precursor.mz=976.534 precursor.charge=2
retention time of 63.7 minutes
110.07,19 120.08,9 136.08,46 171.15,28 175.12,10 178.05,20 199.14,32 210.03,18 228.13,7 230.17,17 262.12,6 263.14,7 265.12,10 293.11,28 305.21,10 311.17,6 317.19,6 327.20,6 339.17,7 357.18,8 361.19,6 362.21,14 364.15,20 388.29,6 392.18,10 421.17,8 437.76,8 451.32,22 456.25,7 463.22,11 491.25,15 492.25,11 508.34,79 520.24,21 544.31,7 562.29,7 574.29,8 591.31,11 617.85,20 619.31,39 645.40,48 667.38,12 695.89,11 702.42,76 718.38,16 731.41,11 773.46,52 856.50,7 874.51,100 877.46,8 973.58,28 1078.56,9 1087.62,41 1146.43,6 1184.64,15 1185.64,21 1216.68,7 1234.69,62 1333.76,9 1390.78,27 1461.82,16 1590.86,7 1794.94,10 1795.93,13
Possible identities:
1. VVYEAGVFNVTAGHGK(tmtpro) | high
Mods: a TMTpro tag on K16
Theoretical neutral mass: 1951.0488 Da
Share of listed intensity explained: 83%
Bonds covered: 14 of 15
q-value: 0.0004
Protein's organism: Mus musculus
Precursor neutral mass: 1951.053 Da
Peak identities: y1 (451.32), y2 (508.34), y3 (645.40), y4 (702.42), y5 (773.46), y6 (874.51), y7 (973.58), y8 (1087.62), y8²⁺ (544.31), y9 (1234.69), y9²⁺ (617.85), y10 (1333.76), y10²⁺ (667.38), y11 (1390.78), y11²⁺ (695.89), y12 (1461.82), y12²⁺ (731.41), y13 (1590.86), y14²⁺ (877.46), b2 (199.14), b3 (362.21), b4 (491.25), b5 (562.29), b6 (619.31), b7 (718.38), b10 (1078.56), y6-H2O (856.50), y9-H2O (1216.68), a2 (171.15), a6 (591.31), int(AGV) (228.13), int(FN) (262.12), int(VY) (263.14), int(YE-CO) (265.12), int(YE) (293.11), int(EAGV) (357.18), int(VFN) (361.19), int(YEA) (364.15), int(VYE) (392.18), int(YEAG) (421.17), int(VYEA) (463.22), imm H (110.07), imm F (120.08), imm Y (136.08), whole tag (305.21)

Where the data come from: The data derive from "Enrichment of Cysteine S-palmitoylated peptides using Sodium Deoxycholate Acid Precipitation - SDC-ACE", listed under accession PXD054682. The study covers Acyrthosiphon pisum and Mus musculus. Experimental condition: material: tissue membrane protein fraction (pooled TMT mix of six tissues); tmt channels: kidney, heart, brain, liver, brown adipose tissue, white adipose tissue (2 replicates each), tissue mixture; extract: SDC-ACE enriched de-palmitoylated peptides; method: TMTpro labelling, high pH RP fractionation, Orbitrap Exploris 480, HCD; fraction: high pH fraction 05. Protein digestion was performed with trypsin. The experiment used HCD for fragmentation.